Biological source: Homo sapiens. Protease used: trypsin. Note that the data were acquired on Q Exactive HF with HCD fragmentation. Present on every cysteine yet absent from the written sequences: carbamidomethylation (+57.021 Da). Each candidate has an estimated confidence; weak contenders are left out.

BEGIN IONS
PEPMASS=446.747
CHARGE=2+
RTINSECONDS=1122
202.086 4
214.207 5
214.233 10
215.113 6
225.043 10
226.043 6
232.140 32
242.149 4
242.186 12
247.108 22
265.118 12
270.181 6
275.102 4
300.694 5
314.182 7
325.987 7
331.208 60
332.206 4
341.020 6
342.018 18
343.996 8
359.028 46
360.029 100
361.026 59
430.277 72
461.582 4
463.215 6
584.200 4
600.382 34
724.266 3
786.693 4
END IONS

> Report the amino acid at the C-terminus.
Arginine, R.

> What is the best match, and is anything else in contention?
EYK[Acetyl]VVGR
Confidence in the match: 0.98

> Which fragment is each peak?
215.113 y2-NH3 | 232.140 y2 | 242.186 int K[Acetyl]V-CO | 265.118 a2 | 270.181 int K[Acetyl]V | 275.102 b2-H2O | 300.694 y5 2+ | 314.182 y3-NH3 | 331.208 y3 | 430.277 y4 | 463.215 b3 | 600.382 y5